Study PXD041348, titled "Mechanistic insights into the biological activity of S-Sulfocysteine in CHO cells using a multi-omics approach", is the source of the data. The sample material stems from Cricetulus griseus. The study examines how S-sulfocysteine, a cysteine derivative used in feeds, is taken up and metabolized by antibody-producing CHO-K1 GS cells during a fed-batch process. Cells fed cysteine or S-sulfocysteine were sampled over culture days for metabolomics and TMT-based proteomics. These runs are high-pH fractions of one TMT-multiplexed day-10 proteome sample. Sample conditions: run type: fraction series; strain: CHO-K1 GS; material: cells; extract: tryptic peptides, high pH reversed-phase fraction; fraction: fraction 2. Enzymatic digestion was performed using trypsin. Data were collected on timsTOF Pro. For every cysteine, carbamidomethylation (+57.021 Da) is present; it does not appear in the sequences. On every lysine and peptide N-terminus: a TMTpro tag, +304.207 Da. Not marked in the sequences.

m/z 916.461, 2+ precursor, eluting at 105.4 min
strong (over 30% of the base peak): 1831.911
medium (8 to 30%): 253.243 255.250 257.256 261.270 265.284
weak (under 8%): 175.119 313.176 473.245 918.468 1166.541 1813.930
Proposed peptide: VFDLQYSSDSPNR
Match confidence: probable, 90%
Explained intensity: 66%
Source protein: Condensin complex subunit 2 (Ncaph, A0A9J7JTW2)
Organism: Cricetulus griseus
Neutral mass: 1830.907 Da
Order taken from the database: V1-D3, L4-D9, S10-N12
Assigned peaks:
175.119,y1
473.245,y4
1166.541,y10
1831.911,parent